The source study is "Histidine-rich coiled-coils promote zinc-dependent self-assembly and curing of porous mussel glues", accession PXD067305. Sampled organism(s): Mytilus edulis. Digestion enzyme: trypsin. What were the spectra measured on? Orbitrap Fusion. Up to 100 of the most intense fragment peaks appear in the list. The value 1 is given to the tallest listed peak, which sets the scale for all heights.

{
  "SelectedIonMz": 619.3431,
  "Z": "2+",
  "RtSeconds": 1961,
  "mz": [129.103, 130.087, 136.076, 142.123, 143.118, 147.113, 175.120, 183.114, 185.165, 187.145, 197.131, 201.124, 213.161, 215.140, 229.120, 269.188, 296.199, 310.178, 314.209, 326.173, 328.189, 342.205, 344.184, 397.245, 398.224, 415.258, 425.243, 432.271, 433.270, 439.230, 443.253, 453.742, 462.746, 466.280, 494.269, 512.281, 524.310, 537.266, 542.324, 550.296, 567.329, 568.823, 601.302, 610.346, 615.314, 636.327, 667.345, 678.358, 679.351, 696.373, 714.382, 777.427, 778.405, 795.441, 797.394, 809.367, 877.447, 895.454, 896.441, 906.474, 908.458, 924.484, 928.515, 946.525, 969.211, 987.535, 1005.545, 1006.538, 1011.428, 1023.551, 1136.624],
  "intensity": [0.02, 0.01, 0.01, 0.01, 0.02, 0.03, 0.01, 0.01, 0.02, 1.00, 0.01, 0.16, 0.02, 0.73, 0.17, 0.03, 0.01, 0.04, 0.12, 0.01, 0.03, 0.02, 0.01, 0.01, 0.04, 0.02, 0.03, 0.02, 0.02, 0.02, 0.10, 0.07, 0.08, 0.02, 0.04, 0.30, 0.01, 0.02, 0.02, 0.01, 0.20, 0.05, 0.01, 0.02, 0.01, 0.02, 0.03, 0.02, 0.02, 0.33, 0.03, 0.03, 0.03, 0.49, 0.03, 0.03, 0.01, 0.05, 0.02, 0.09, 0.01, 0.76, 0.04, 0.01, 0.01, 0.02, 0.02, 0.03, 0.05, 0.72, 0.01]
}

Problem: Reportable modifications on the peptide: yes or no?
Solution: No modifications to list.

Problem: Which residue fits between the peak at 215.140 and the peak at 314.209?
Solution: The observed gap, 99.069, agrees with the residue mass of valine (V), 99.068.

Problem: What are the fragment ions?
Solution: y1-H2O (129.103), y1-NH3 (130.087), immonium Y (136.076), y1 (147.113), int(LV-CO) (185.165), a2 (187.145), b2-H2O (197.131), int(VE-CO) (201.124), int(LV) (213.161), b2 (215.140), int(VE) (229.120), b3-H2O (296.199), y2 (310.178), b3 (314.209), int(VEV) (328.189), int(LVE) (342.205), y6^2 (398.224), a4 (415.258), b4-H2O (425.243), b4 (443.253), y7-H2O^2 (453.742), y7^2 (462.746), y3 (466.280), y8^2 (512.281), b5-H2O (524.310), b5 (542.324), y4-NH3 (550.296), y4 (567.329), y9^2 (568.823), p-H2O^2 (610.346), y5-H2O (678.358), y5-NH3 (679.351), y5 (696.373), y6-H2O (777.427), y6 (795.441), y7-H2O (906.474), y7 (924.484), b8 (928.515), y8-H2O (1005.545), y8 (1023.551)

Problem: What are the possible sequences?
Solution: TLVEVETRYK, 0.99

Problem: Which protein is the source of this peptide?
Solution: Paramyosin (MEDL_24660, A0A8S3RM96), residues 526 to 535.

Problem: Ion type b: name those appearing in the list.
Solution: b2, b3, b4, b5 and b8.

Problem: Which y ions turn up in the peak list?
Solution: y1, y2, y3, y4, y5, y6, y7, y8 and y9.